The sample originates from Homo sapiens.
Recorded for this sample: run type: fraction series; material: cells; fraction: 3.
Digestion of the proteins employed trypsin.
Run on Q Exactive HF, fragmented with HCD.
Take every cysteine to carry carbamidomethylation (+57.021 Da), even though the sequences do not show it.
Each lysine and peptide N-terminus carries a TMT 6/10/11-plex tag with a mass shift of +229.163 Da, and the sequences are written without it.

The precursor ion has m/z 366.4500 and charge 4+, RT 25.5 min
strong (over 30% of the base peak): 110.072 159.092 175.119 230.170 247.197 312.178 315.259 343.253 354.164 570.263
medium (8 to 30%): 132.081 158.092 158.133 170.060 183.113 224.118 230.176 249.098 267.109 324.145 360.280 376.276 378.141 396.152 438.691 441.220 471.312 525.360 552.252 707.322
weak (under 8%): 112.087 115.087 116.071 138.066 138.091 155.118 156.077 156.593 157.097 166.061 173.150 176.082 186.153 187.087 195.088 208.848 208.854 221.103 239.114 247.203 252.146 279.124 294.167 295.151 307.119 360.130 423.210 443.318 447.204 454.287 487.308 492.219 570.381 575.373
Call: IQVWHEEHR
Confidence in the match: 0.99
Alternatives: none
Modified residues: only the fixed ones
Formula: C63[13C]4H100N19[15N]O17
Mass error: +2.0 ppm
Backbone bonds with an ion: 8 of 8
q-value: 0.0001
Protein's organism: Homo sapiens
Observed mass: 1461.771 Da
Stretches of unproven order: none
Explained peaks:
175.12  y1
312.18  y2
156.59  y2(2+)
441.22  y3
570.26  y4
707.32  y5
354.16  y5(2+)
447.20  y6(2+)
343.25  b1
471.31  b2
570.38  b3
158.09  y1-NH3
294.17  y2-H2O
295.15  y2-NH3
423.21  y3-H2O
552.25  y4-H2O
438.69  y6-NH3(2+)
454.29  b2-NH3
315.26  a1
443.32  a2
239.11  int. HE-CO
249.10  int. HE-H2O
267.11  int. HE
324.15  int. WH
378.14  int. HEE-H2O
396.15  int. HEE
110.07  Imm-H
112.09  Imm-R-NH3
159.09  Imm-W
230.17  whole tag